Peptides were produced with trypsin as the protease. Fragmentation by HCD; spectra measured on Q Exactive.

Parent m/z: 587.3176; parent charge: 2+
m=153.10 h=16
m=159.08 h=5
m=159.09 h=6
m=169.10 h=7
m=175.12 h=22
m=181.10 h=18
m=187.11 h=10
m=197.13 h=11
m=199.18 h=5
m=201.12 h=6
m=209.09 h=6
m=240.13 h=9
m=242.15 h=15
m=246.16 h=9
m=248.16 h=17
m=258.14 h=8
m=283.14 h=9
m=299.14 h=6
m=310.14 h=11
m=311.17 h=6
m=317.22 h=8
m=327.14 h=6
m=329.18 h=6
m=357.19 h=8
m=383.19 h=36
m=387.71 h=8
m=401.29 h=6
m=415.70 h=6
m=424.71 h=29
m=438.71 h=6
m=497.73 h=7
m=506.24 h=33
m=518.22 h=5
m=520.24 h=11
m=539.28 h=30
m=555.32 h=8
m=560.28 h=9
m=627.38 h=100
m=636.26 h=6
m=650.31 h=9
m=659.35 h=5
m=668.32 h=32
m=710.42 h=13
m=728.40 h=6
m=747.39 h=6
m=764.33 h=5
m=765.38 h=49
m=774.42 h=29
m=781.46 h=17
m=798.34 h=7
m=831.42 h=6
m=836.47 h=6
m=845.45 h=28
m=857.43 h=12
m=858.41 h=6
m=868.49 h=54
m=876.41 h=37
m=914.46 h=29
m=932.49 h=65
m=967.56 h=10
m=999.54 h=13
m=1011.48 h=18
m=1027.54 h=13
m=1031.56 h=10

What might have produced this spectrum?
AAVSAM[Oxidation]PELLR
How sure: very strong, 99%
Runners-up: n/a

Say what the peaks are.
175.12 y1
240.13 internal AVS-H2O
242.15 b3
258.14 internal AVS
311.17 b4-H2O
329.18 b4
387.71 y6 2+
401.29 y3
555.32 prec-CH4SO 2+
627.38 y5
710.42 y6-CH4SO
774.42 y6
781.46 y7-CH4SO
845.45 y7
868.49 y8-CH4SO
932.49 y8
967.56 y9-CH4SO
1031.56 y9

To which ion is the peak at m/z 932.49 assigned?
Assignment for m/z 932.49: y8, i.e. the last 8 residues (SAMPELLR), charge 1+.

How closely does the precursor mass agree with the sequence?
Compared with the calculated m/z (587.3184), the error amounts to -1.4 ppm.

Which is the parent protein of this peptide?
Importin-5 (LOC104238646, A0A1U7XKF3, Nicotiana sylvestris), residues 732 to 742 (shared; other genes: 3).